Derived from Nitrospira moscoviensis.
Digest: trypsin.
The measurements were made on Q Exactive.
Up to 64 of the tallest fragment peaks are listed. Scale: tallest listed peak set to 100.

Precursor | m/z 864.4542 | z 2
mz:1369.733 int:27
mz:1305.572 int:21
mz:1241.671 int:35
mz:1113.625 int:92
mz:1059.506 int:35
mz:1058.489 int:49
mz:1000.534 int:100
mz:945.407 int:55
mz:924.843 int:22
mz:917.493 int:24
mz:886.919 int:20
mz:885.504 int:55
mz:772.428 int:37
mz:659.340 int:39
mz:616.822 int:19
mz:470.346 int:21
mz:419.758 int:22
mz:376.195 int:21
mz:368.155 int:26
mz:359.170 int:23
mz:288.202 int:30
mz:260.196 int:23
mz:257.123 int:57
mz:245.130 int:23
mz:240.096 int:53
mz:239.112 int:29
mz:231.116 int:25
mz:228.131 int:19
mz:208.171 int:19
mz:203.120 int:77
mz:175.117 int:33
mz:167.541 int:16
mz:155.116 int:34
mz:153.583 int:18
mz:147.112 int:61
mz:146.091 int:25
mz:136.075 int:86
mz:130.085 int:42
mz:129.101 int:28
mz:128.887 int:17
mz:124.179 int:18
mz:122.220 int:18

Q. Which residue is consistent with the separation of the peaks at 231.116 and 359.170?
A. Peak-to-peak difference 128.054; matches glutamine (Q), residue mass 128.059.

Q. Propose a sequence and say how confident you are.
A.
* VMQQQIDLLNQELR (99%)

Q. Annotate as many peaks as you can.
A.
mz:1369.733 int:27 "y11"
mz:1305.572 int:21 "none"
mz:1241.671 int:35 "y10"
mz:1113.625 int:92 "y9"
mz:1059.506 int:35 "none"
mz:1058.489 int:49 "none"
mz:1000.534 int:100 "y8"
mz:945.407 int:55 "none"
mz:924.843 int:22 "none"
mz:917.493 int:24 "none"
mz:886.919 int:20 "none"
mz:885.504 int:55 "y7"
mz:772.428 int:37 "y6"
mz:659.340 int:39 "y5"
mz:616.822 int:19 "none"
mz:470.346 int:21 "none"
mz:419.758 int:22 "none"
mz:376.195 int:21 "none"
mz:368.155 int:26 "none"
mz:359.170 int:23 "b3"
mz:288.202 int:30 "y2"
mz:260.196 int:23 "none"
mz:257.123 int:57 "none"
mz:245.130 int:23 "none"
mz:240.096 int:53 "none"
mz:239.112 int:29 "none"
mz:231.116 int:25 "b2"
mz:228.131 int:19 "none"
mz:208.171 int:19 "none"
mz:203.120 int:77 "a2"
mz:175.117 int:33 "y1"
mz:167.541 int:16 "none"
mz:155.116 int:34 "none"
mz:153.583 int:18 "none"
mz:147.112 int:61 "none"
mz:146.091 int:25 "none"
mz:136.075 int:86 "none"
mz:130.085 int:42 "none"
mz:129.101 int:28 "none"
mz:128.887 int:17 "none"
mz:124.179 int:18 "none"
mz:122.220 int:18 "none"

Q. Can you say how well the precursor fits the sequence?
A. A theoretical m/z of 864.4591 puts the error at -5.6 ppm.